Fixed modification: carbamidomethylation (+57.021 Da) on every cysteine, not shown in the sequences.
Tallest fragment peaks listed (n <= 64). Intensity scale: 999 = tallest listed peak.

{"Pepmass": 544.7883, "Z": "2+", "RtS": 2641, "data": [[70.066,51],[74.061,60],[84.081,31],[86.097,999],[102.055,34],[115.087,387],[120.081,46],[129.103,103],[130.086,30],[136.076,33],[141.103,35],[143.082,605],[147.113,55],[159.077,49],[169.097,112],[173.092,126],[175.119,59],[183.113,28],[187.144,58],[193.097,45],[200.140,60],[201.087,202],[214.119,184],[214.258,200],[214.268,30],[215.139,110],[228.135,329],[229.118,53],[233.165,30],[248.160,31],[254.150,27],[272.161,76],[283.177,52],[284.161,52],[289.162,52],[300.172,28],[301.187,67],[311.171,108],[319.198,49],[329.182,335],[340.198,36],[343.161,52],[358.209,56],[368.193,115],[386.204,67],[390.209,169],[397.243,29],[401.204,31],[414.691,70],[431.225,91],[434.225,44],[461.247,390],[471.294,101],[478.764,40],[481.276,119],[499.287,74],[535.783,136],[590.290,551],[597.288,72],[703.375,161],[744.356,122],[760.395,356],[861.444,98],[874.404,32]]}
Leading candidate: GGLTGLEATNR - almost certain
Modifications: none
Error: -0.1 ppm
Explained intensity: 66%
Bond coverage: 8 of 10
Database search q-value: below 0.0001
Protein: phosphoserine transaminase (CNAG_05398, J9VZE5)
Precursor neutral mass: 1087.562 Da
Order taken from the database: G1-L3
Assignments: imm. T = 74.06; imm. L/I = 86.10; imm. E = 102.06; int(TG) = 159.08; int(AT) = 173.09; y1 = 175.12; int(LT-CO) = 187.14; a3 = 200.14; int(EA) = 201.09; int(LT) = 215.14; b3 = 228.14; int(GLT-H2O) = 254.15; int(GLT) = 272.16; y2 = 289.16; a4 = 301.19; b4-H2O = 311.17; b4 = 329.18; a5 = 358.21; b5-H2O = 368.19; b5 = 386.20; y3 = 390.21; int(TGLE) = 401.20; y8++ = 431.23; y4 = 461.25; a6 = 471.29; y9-H2O++ = 478.76; b6-H2O = 481.28; b6 = 499.29; precursor-H2O++ = 535.78; y5 = 590.29; y6 = 703.38; y7 = 760.40; y8 = 861.44
Probable second peptide in the scan: AAAEFYDATK (2+), giving b2 = 143.08; y1 = 147.11; b3 = 214.12; y2 = 248.16; y3 = 319.20; b4 = 343.16; y4 = 434.23; y5 = 597.29; y6 = 744.36

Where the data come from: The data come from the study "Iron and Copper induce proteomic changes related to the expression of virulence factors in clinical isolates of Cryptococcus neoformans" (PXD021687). In terms of species, the sample is from Cryptococcus neoformans VNI. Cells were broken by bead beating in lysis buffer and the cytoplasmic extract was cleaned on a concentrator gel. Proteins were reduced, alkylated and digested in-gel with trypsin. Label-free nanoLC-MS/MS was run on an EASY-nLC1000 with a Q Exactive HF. Sample details: strain: clinical isolate 2807 (VNI); material: cytoplasmic protein extract of yeast cells; medium: minimal medium. The proteins were cleaved with trypsin. The instrument in this experiment was Q Exactive HF.